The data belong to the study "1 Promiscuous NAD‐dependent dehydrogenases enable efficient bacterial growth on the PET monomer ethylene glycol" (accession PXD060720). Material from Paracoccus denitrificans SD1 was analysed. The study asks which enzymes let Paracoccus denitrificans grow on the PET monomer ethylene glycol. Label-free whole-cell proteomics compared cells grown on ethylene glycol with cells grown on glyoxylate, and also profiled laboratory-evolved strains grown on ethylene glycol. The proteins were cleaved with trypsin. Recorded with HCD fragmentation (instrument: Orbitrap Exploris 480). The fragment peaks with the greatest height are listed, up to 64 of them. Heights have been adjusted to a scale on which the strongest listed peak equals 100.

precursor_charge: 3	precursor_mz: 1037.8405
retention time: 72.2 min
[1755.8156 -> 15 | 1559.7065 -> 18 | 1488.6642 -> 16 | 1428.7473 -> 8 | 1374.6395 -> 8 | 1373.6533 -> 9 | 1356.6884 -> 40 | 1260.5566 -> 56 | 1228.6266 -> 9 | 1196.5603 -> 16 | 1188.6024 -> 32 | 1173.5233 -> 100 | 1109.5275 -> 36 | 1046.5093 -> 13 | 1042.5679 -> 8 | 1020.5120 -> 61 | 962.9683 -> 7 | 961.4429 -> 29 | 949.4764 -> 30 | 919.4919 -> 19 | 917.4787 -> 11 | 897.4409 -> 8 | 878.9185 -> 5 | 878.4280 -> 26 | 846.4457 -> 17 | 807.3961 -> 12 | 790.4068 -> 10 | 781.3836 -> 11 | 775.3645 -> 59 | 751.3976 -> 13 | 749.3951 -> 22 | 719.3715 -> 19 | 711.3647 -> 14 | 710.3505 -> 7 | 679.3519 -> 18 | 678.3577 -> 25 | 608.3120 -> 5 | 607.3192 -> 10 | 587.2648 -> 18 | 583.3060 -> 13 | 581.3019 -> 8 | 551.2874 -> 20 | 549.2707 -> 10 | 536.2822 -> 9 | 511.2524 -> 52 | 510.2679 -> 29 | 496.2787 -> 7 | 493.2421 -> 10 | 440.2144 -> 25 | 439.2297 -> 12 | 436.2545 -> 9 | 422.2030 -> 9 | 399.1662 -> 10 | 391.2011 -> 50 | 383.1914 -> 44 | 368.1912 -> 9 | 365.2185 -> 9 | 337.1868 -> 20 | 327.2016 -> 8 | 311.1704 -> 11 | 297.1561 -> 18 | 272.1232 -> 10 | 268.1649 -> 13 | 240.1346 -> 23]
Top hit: AEAPAAPAQAAAPAPAPVADLSPDWPEGTPM(+15.99)K
Assignment confidence: secure
Mass error: -0.7 ppm | Explained intensity: 81% | Bonds covered: 20 of 31 | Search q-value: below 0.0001 | Source protein: Pyruvate dehydrogenase E1 component subunit beta (Pden_3891, A1B8W3) | Neutral mass: 3110.500 Da
Fragment ions: 240.1346 is internal-APA, 268.1649 is internal-APV, 272.1232 is b3+, 297.1561 is internal-PAQ, 311.1704 is internal-APAA, 327.2016 is y3-CH4SO+, 337.1868 is internal-PAAP, 365.2185 is internal-PAPV, 368.1912 is internal-APAQ, 383.1914 is internal-PVAD, 391.2011 is y3+, 399.1662 is internal-PDW, 422.2030 is b5-H2O+, 436.2545 is internal-PAPVA, 439.2297 is internal-PAQAA, 440.2144 is b5+, 493.2421 is b6-H2O+, 496.2787 is internal-PVADL, 510.2679 is internal-PAQAAA, 511.2524 is b6+, 536.2822 is internal-PAAPAQ, 549.2707 is y5+, 583.3060 is internal-PVADLS, 587.2648 is y10++, 608.3120 is b7+, 679.3519 is b8+, 711.3647 is y7-CH4SO+, 775.3645 is y7+, 807.3961 is b9+, 878.4280 is b10+, 897.4409 is y8-CH4SO+, 949.4764 is b11+, 961.4429 is y8+, 1020.5120 is b12+, 1046.5093 is y20++, 1109.5275 is y10-CH4SO+, 1173.5233 is y10+, 1188.6024 is b14+, 1196.5603 is y11-CH4SO+, 1260.5566 is y11+, 1356.6884 is b16+, 1373.6533 is y12+, 1488.6642 is y13+, 1559.7065 is y14+, 1755.8156 is y16+